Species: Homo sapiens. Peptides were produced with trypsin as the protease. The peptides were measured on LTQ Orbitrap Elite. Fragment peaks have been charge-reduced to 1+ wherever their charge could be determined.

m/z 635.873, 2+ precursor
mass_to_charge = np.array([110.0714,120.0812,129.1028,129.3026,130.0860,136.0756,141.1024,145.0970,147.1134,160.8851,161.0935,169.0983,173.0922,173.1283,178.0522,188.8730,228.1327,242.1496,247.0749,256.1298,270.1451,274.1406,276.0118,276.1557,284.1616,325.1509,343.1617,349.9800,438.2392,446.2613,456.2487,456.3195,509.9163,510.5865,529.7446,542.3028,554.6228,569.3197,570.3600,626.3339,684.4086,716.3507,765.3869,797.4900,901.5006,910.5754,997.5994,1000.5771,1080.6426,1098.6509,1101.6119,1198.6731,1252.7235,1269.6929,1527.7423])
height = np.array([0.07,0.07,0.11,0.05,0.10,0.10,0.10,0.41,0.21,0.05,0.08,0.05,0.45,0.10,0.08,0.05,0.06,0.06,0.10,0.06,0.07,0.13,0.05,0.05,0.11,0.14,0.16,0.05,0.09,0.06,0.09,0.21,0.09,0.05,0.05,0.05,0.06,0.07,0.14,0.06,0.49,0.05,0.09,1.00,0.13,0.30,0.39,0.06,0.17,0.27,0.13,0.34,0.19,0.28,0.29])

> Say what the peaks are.
147.1134 (y1), 456.3195 (y4), 570.3600 (y5), 684.4086 (y6), 797.4900 (y7), 910.5754 (y8), 997.5994 (y9), 1098.6509 (y10), 173.0922 (b2), 274.1406 (b3), 129.1028 (y1-H2O), 130.0860 (y1-NH3), 1080.6426 (y10-H2O), 256.1298 (b3-H2O), 343.1617 (b4-H2O), 456.2487 (b5-H2O), 145.0970 (a2), 228.1327 (int. LN)

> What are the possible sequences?
TATSILNNPIVK [99%]

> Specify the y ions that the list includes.
y1, y4, y5, y6, y7, y8, y9 and y10.